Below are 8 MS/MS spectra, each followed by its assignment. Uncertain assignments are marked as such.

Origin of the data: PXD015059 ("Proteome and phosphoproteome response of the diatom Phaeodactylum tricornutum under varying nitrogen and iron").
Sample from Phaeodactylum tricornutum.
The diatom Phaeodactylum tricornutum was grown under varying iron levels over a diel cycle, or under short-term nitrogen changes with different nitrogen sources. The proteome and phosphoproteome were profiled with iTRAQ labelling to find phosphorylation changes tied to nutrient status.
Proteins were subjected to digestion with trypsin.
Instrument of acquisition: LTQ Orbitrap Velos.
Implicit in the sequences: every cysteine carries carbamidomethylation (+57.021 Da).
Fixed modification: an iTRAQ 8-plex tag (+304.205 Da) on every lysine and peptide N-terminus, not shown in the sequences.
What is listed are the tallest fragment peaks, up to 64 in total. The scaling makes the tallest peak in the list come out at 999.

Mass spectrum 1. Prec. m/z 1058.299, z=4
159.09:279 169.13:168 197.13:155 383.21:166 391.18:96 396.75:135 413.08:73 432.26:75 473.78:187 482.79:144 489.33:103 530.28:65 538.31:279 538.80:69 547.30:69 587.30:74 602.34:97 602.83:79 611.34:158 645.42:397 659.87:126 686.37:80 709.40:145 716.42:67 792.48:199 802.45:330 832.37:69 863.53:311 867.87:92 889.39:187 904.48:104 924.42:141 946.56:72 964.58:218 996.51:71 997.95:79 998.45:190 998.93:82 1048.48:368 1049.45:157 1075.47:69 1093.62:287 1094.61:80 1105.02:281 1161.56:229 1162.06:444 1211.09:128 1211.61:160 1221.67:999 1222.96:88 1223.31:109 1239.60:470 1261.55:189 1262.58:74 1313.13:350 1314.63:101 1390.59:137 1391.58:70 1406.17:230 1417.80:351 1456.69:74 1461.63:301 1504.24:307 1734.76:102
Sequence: ALGVFATEQPVWFGVILTFICIAEGESVGHSGDNFR via the M+2 peak, 0.99
Theoretical neutral mass: 4227.1406 Da; Cleavages seen: 23 of 35; From protein: Chlorophyll a-b binding protein, chloroplastic (PTTT1_LOCUS40179, A0A8J9X6J9); Residues: 21-56; Residues whose order the peaks leave open: A1-L2, G3-V4, P10-V11, C21-I22, G25-E26, S27-V28, H30-R36
Peak assignments:
159.09 279 immonium W
169.13 168 int. PV-CO
197.13 155 int. PV
383.21 166 int. PVW
391.18 96 int. WFG
396.75 135 none
413.08 73 none
432.26 75 none
473.78 187 none
482.79 144 none
489.33 103 b_2
530.28 65 none
538.31 279 none
538.80 69 none
547.30 69 none
587.30 74 int. PVWFG
602.34 97 none
602.83 79 none
611.34 158 none
645.42 397 b_4
659.87 126 none
686.37 80 int. PVWFGV
709.40 145 none
716.42 67 none
792.48 199 b_5
802.45 330 none
832.37 69 y_7
863.53 311 b_6
867.87 92 y_16^2
889.39 187 y_8
904.48 104 none
924.42 141 y_17^2
946.56 72 b_7-H2O
964.58 218 b_7
996.51 71 none
997.95 79 y_18^2
998.45 190 y_18^2+i
998.93 82 none
1048.48 368 y_19^2
1049.45 157 none
1075.47 69 y_10
1093.62 287 b_8
1094.61 80 none
1105.02 281 y_20^2
1161.56 229 y_21^2
1162.06 444 y_21^2+i
1211.09 128 y_22^2
1211.61 160 none
1221.67 999 b_9
1222.96 88 none
1223.31 109 none
1239.60 470 y_23^2
1261.55 189 y_12
1262.58 74 none
1313.13 350 y_24^2
1314.63 101 none
1390.59 137 y_13
1391.58 70 none
1406.17 230 y_25^2
1417.80 351 b_11
1456.69 74 none
1461.63 301 y_14
1504.24 307 y_27^2
1734.76 102 y_16

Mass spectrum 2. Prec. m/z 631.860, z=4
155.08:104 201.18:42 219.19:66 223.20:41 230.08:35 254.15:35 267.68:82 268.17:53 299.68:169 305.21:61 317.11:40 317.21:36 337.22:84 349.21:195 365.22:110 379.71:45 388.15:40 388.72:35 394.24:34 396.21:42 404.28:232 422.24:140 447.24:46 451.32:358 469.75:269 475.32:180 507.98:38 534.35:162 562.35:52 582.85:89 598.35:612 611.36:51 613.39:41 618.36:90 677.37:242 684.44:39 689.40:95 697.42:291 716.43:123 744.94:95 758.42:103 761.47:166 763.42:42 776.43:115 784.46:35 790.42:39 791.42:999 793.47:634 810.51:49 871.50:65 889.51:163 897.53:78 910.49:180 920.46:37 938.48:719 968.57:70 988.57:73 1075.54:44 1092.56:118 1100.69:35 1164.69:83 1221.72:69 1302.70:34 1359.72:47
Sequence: VASDNFPGPLGPVASLVM[+15.9949]K via the M+1 peak, 0.99
Theoretical neutral mass: 2522.4028 Da; Cleavages seen: 16 of 18; From protein: Acyl-coenzyme A dehydrogenase (PHATRDRAFT_11014, B7FTR6); Residues: 613-631; Residues whose order the peaks leave open: P9-L10, P12-V13
Peak assignments:
155.08 104 int. PG
201.18 42 none
219.19 66 none
223.20 41 none
230.08 35 int. DN
254.15 35 int. GPV
267.68 82 y_2-CH4SO^2
268.17 53 int. GPL
299.68 169 y_2^2
305.21 61 cleaved tag
317.11 40 int. SDN
317.21 36 y_3-CH4SO^2
337.22 84 none
349.21 195 y_3^2
365.22 110 int. PGPL
379.71 45 none
388.15 40 int. ASDN
388.72 35 none
394.24 34 none
396.21 42 none
404.28 232 b_1
422.24 140 int. PGPLG
447.24 46 none
451.32 358 y_1
469.75 269 none
475.32 180 b_2
507.98 38 none
534.35 162 a_3
562.35 52 b_3
582.85 89 y_8^2
598.35 612 y_2
611.36 51 y_9^2
613.39 41 none
618.36 90 none
677.37 242 b_4
684.44 39 none
689.40 95 none
697.42 291 y_3
716.43 123 y_11^2
744.94 95 y_12^2
758.42 103 none
761.47 166 y_13-CH4SO^2
763.42 42 a_5
776.43 115 none
784.46 35 y_13-H2O^2
790.42 39 none
791.42 999 b_5
793.47 634 y_13^2
810.51 49 y_4
871.50 65 none
889.51 163 none
897.53 78 y_5
910.49 180 a_6
920.46 37 none
938.48 719 b_6
968.57 70 y_6
988.57 73 none
1075.54 44 b_8-NH3
1092.56 118 b_8
1100.69 35 y_8-CH4SO
1164.69 83 y_8
1221.72 69 y_9
1302.70 34 b_10
1359.72 47 b_11

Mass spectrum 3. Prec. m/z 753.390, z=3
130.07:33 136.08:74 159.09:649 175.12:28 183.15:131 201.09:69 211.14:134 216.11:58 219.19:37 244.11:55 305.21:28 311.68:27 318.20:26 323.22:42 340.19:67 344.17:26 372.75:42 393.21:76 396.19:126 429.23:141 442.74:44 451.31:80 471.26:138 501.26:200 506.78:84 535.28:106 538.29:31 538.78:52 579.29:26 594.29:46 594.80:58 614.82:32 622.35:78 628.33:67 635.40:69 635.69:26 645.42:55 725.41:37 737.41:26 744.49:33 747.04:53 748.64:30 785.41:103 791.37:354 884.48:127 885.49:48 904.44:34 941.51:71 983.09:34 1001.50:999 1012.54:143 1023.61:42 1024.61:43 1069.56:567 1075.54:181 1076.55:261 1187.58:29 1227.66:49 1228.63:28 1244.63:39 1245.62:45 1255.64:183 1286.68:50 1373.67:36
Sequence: GM[+15.9949]LYVGAGWPLPDEFQR via the M+2 peak, 0.99
Theoretical neutral mass: 2255.1352 Da; Cleavages seen: 11 of 16; From protein: Biotin carboxylase C-terminal domain-containing protein (PTTT1_LOCUS35139, A0A8J9SAT3); Residues: 312-328; Residues whose order the peaks leave open: G1-L3, P12-D13, E14-Q16
Peak assignments:
130.07 33 none
136.08 74 immonium Y
159.09 649 immonium W
175.12 28 y_1
183.15 131 int. PL-CO
201.09 69 none
211.14 134 int. PL
216.11 58 int. GW-CO
219.19 37 none
244.11 55 int. GW
305.21 28 cleaved tag
311.68 27 none
318.20 26 none
323.22 42 none
340.19 67 none
344.17 26 none
372.75 42 none
393.21 76 none
396.19 126 y_6^2
429.23 141 none
442.74 44 none
451.31 80 none
471.26 138 none
501.26 200 y_8^2
506.78 84 none
535.28 106 none
538.29 31 none
538.78 52 none
579.29 26 y_4
594.29 46 y_9^2
594.80 58 y_9^2+i
614.82 32 none
622.35 78 b_3
628.33 67 none
635.40 69 none
635.69 26 none
645.42 55 none
725.41 37 none
737.41 26 none
744.49 33 none
747.04 53 prec-NH3^3
748.64 30 none
785.41 103 b_4
791.37 354 y_6
884.48 127 b_5
885.49 48 none
904.44 34 y_7
941.51 71 b_6
983.09 34 none
1001.50 999 y_8
1012.54 143 b_7
1023.61 42 none
1024.61 43 none
1069.56 567 b_8
1075.54 181 none
1076.55 261 none
1187.58 29 y_9
1227.66 49 none
1228.63 28 none
1244.63 39 none
1245.62 45 none
1255.64 183 b_9
1286.68 50 none
1373.67 36 none

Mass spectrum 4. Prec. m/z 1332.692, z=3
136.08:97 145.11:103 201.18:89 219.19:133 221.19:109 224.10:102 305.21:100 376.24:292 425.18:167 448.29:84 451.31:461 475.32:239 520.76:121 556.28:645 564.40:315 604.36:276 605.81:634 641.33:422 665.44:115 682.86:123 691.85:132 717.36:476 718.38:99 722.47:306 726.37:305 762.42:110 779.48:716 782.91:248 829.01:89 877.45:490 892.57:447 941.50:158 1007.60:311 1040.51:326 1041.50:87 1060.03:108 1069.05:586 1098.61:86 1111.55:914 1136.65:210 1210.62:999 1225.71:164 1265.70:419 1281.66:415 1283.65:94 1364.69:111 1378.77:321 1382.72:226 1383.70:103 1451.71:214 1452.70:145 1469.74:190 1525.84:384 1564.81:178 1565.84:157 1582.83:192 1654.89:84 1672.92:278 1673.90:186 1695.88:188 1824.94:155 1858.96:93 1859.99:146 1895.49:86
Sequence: AVEGTDYAVATSLLQGANAWFFIEEDIGGTLK via the M+1 peak, 0.75 or AVEGTDYAVATSLLQ[+0.9840]GANAWFFIEEDIGGTLK, 0.15 or AVEGTDYAVATSLLQGAN[+0.9840]AWFFIEEDIGGTLK, 0.05
A deamidated peptide is hard to tell from a heavier isotope of the unmodified one.
From protein: 50S ribosomal protein L10 (PTTT1_LOCUS21733, A0A8J9X294); Residues: 68-99
Peak assignments for the leading candidate:
136.08 97 immonium Y
145.11 103 none
201.18 89 none
219.19 133 none
221.19 109 none
224.10 102 none
305.21 100 none
376.24 292 b_1
425.18 167 none
448.29 84 none
451.31 461 y_1
475.32 239 b_2
520.76 121 none
556.28 645 none
564.40 315 y_2
604.36 276 b_3
605.81 634 none
641.33 422 none
665.44 115 y_3
682.86 123 none
691.85 132 none
717.36 476 none
718.38 99 none
722.47 306 y_4
726.37 305 none
762.42 110 b_5
779.48 716 y_5
782.91 248 none
829.01 89 none
877.45 490 b_6
892.57 447 y_6
941.50 158 none
1007.60 311 y_7
1040.51 326 b_7
1041.50 87 none
1060.03 108 none
1069.05 586 none
1098.61 86 none
1111.55 914 b_8
1136.65 210 y_8
1210.62 999 b_9
1225.71 164 none
1265.70 419 y_9
1281.66 415 b_10
1283.65 94 none
1364.69 111 b_11-H2O
1378.77 321 y_10
1382.72 226 b_11
1383.70 103 none
1451.71 214 b_12-H2O
1452.70 145 none
1469.74 190 b_12
1525.84 384 y_11
1564.81 178 b_13-H2O
1565.84 157 none
1582.83 192 b_13
1654.89 84 y_12-H2O
1672.92 278 y_12
1673.90 186 none
1695.88 188 b_14
1824.94 155 none
1858.96 93 y_13
1859.99 146 none
1895.49 86 none

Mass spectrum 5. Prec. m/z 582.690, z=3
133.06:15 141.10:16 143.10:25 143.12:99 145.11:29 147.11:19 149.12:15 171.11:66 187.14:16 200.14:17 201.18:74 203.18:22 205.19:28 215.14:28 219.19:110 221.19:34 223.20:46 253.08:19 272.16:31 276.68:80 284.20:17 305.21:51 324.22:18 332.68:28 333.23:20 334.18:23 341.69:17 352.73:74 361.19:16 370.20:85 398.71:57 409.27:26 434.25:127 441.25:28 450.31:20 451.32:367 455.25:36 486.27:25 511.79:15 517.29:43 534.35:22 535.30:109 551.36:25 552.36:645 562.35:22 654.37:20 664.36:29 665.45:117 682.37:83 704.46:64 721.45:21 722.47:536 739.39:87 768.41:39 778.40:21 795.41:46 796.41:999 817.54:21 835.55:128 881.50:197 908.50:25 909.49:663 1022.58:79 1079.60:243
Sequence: ETFGGILGLTK via the M+2 peak, 0.99
Theoretical neutral mass: 1743.0392 Da; Cleavages seen: 10 of 10; From protein: Translocator of the inner chloroplast envelope membrane 110k (Tic110, B7GEF3); Residues: 917-927; Residues whose order the peaks leave open: none
Peak assignments:
133.06 15 none
141.10 16 none
143.10 25 none
143.12 99 int. GI-CO
145.11 29 none
147.11 19 none
149.12 15 none
171.11 66 int. GI
187.14 16 int. LT-CO
200.14 17 none
201.18 74 none
203.18 22 none
205.19 28 none
215.14 28 int. LT
219.19 110 none
221.19 34 none
223.20 46 none
253.08 19 none
272.16 31 int. GLT
276.68 80 y_2^2
284.20 17 int. GIL
305.21 51 cleaved tag
324.22 18 y_3-H2O^2
332.68 28 none
333.23 20 y_3^2
334.18 23 none
341.69 17 none
352.73 74 y_4-H2O^2
361.19 16 none
370.20 85 none
398.71 57 none
409.27 26 y_5-H2O^2
434.25 127 b_1
441.25 28 none
450.31 20 none
451.32 367 y_1
455.25 36 none
486.27 25 none
511.79 15 none
517.29 43 b_2-H2O
534.35 22 y_2-H2O
535.30 109 b_2
551.36 25 none
552.36 645 y_2
562.35 22 none
654.37 20 a_3
664.36 29 b_3-H2O
665.45 117 y_3
682.37 83 b_3
704.46 64 y_4-H2O
721.45 21 none
722.47 536 y_4
739.39 87 b_4
768.41 39 a_5
778.40 21 b_5-H2O
795.41 46 none
796.41 999 b_5
817.54 21 y_5-H2O
835.55 128 y_5
881.50 197 a_6
908.50 25 none
909.49 663 b_6
1022.58 79 b_7
1079.60 243 b_8

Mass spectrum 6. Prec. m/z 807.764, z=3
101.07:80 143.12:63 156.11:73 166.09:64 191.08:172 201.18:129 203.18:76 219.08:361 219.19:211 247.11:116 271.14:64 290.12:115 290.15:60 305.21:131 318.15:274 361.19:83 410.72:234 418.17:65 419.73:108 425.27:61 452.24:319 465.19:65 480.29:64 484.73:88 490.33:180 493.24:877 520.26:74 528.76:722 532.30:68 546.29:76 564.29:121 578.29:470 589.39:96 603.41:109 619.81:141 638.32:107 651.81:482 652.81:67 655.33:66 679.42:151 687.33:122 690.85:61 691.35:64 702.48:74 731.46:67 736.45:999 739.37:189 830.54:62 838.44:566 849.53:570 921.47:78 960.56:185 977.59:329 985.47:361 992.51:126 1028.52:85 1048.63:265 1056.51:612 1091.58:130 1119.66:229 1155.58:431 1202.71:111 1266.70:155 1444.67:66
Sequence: M[+31.9898]WTVMAVM[+15.9949]AAQLGKVE, 0.75 or MW[+31.9898]TVMAVM[+15.9949]AAQLGKVE, 0.05 or MWTVM[+31.9898]AVM[+15.9949]AAQLGKVE, 0.05
Localization is not certain.
From protein: ornithine carbamoyltransferase (PHATRDRAFT_30514, B7GBF1); Residues: 336-351
Peak assignments for the leading candidate:
101.07 80 immonium Q
143.12 63 none
156.11 73 none
166.09 64 none
191.08 172 none
201.18 129 none
203.18 76 none
219.08 361 none
219.19 211 none
247.11 116 none
271.14 64 int. AAQ
290.12 115 int. M[+15.9949]AA
290.15 60 none
305.21 131 cleaved tag
318.15 274 int. AVM[+15.9949]
361.19 83 none
410.72 234 none
418.17 65 int. M[+15.9949]AAQ
419.73 108 none
425.27 61 y_5^2
452.24 319 none
465.19 65 none
480.29 64 y_6-H2O^2
484.73 88 none
490.33 180 none
493.24 877 none
520.26 74 none
528.76 722 none
532.30 68 none
546.29 76 none
564.29 121 none
578.29 470 none
589.39 96 int. GKV
603.41 109 int. LGK
619.81 141 none
638.32 107 none
651.81 482 none
652.81 67 none
655.33 66 none
679.42 151 y_3
687.33 122 none
690.85 61 none
691.35 64 none
702.48 74 int. LGKV
731.46 67 none
736.45 999 y_4
739.37 189 none
830.54 62 none
838.44 566 none
849.53 570 y_5
921.47 78 none
960.56 185 y_6-NH3
977.59 329 y_6
985.47 361 b_5
992.51 126 none
1028.52 85 a_6
1048.63 265 y_7
1056.51 612 b_6
1091.58 130 none
1119.66 229 y_8
1155.58 431 b_7
1202.71 111 none
1266.70 155 y_9
1444.67 66 none

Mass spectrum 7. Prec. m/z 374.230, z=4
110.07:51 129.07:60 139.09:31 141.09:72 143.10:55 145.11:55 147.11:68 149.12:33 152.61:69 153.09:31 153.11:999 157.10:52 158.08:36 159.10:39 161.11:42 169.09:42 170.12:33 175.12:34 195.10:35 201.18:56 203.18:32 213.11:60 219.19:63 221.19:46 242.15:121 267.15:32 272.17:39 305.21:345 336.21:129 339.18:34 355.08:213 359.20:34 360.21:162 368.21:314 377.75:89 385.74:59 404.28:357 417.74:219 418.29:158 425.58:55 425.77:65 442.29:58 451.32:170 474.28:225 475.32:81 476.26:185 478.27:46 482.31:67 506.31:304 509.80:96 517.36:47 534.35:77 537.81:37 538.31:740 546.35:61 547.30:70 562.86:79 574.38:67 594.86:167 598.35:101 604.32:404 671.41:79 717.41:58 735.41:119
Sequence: LGALVHM[+15.9949]K via the M+1 peak, 0.98
Theoretical neutral mass: 1491.9057 Da; Cleavages seen: 7 of 7; From protein: 60S ribosomal protein L7a (PHATRDRAFT_23079, B7GA10); Residues: 179-186; Residues whose order the peaks leave open: none
Peak assignments:
110.07 51 immonium H
129.07 60 none
139.09 31 none
141.09 72 none
143.10 55 none
145.11 55 none
147.11 68 none
149.12 33 none
152.61 69 none
153.09 31 none
153.11 999 none
157.10 52 none
158.08 36 none
159.10 39 none
161.11 42 none
169.09 42 none
170.12 33 none
175.12 34 none
195.10 35 none
201.18 56 none
203.18 32 none
213.11 60 none
219.19 63 none
221.19 46 none
242.15 121 int. GAL
267.15 32 none
272.17 39 none
305.21 345 cleaved tag
336.21 129 y_3-CH4SO^2
339.18 34 none
355.08 213 none
359.20 34 none
360.21 162 none
368.21 314 y_3^2
377.75 89 none
385.74 59 y_4-CH4SO^2
404.28 357 none
417.74 219 y_4^2
418.29 158 b_1
425.58 55 none
425.77 65 none
442.29 58 y_5-CH4SO^2
451.32 170 y_1
474.28 225 y_5^2
475.32 81 b_2
476.26 185 none
478.27 46 none
482.31 67 none
506.31 304 y_7-CH4SO^2
509.80 96 y_6^2
517.36 47 none
534.35 77 y_2-CH4SO
537.81 37 none
538.31 740 y_7^2
546.35 61 b_3
547.30 70 none
562.86 79 none
574.38 67 none
594.86 167 none
598.35 101 y_2
604.32 404 none
671.41 79 y_3-CH4SO
717.41 58 none
735.41 119 y_3

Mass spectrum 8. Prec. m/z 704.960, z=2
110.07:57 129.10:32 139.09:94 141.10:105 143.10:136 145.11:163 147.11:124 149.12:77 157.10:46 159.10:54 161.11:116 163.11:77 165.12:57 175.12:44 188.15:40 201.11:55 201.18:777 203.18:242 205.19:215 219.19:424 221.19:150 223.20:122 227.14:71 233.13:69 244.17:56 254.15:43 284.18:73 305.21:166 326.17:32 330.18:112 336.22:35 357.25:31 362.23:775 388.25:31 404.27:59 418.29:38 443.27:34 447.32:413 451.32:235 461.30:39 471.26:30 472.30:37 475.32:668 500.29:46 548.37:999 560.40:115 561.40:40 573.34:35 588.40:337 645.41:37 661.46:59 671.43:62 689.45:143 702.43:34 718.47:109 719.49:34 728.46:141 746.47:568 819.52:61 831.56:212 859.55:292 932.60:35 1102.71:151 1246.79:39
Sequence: GLLTGLPK via the M+2 peak, 0.99
Theoretical neutral mass: 1405.9118 Da; Cleavages seen: 7 of 7; From protein: Mitochondrial carrier (PTTT1_LOCUS14975, A0A8J9T2U3); Residues: 170-177; Residues whose order the peaks leave open: none
Peak assignments:
110.07 57 none
129.10 32 none
139.09 94 none
141.10 105 none
143.10 136 none
145.11 163 none
147.11 124 none
149.12 77 none
157.10 46 none
159.10 54 none
161.11 116 none
163.11 77 none
165.12 57 none
175.12 44 none
188.15 40 none
201.11 55 none
201.18 777 none
203.18 242 none
205.19 215 none
219.19 424 none
221.19 150 none
223.20 122 none
227.14 71 none
233.13 69 none
244.17 56 none
254.15 43 none
284.18 73 none
305.21 166 cleaved tag
326.17 32 none
330.18 112 none
336.22 35 none
357.25 31 none
362.23 775 b_1
388.25 31 none
404.27 59 none
418.29 38 none
443.27 34 none
447.32 413 a_2
451.32 235 y_1
461.30 39 none
471.26 30 none
472.30 37 none
475.32 668 b_2
500.29 46 none
548.37 999 y_2
560.40 115 a_3
561.40 40 none
573.34 35 none
588.40 337 b_3
645.41 37 none
661.46 59 y_3
671.43 62 b_4-H2O
689.45 143 b_4
702.43 34 none
718.47 109 y_4
719.49 34 none
728.46 141 b_5-H2O
746.47 568 b_5
819.52 61 y_5
831.56 212 a_6
859.55 292 b_6
932.60 35 y_6
1102.71 151 none
1246.79 39 none